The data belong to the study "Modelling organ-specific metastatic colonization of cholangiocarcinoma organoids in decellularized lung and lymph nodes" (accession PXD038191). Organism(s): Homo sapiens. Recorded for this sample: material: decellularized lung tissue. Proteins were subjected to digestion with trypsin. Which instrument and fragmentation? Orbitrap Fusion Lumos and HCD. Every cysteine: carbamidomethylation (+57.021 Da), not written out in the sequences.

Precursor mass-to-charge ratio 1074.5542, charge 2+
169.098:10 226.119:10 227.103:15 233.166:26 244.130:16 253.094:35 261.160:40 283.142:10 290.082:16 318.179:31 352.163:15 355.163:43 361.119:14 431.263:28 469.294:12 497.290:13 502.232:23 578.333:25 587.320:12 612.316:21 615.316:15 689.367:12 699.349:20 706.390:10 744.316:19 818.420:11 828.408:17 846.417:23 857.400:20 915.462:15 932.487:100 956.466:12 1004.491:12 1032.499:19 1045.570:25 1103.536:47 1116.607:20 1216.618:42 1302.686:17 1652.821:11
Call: FLVHDSFWALPEQFLGNK
Reliability: confident
PTMs: none | Chemical formula: C104H146N24O26 | Calculated mass: 2147.0840 Da | Backbone bonds with an ion: 12 of 17 | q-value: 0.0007 | Precursor neutral mass: 2147.094 Da | Residues the ladder does not order: F1-L2, V3-H4, P11-E12, G16-K18
Explained peaks: 227.103 -> internal PE | 233.166 -> a2 | 244.130 -> y2-NH3 | 253.094 -> internal HD | 261.160 -> b2 | 318.179 -> y3 | 352.163 -> internal VHD | 355.163 -> internal PEQ | 431.263 -> y4 | 469.294 -> a4 | 497.290 -> b4 | 502.232 -> internal PEQF | 578.333 -> y5 | 612.316 -> b5 | 615.316 -> internal PEQFL | 689.367 -> y6-NH3 | 699.349 -> b6 | 706.390 -> y6 | 818.420 -> a7 | 828.408 -> b7-H2O | 846.417 -> b7 | 915.462 -> y8-NH3 | 932.487 -> y8 | 1032.499 -> b8 | 1045.570 -> y9 | 1103.536 -> b9 | 1116.607 -> y10 | 1216.618 -> b10 | 1302.686 -> y11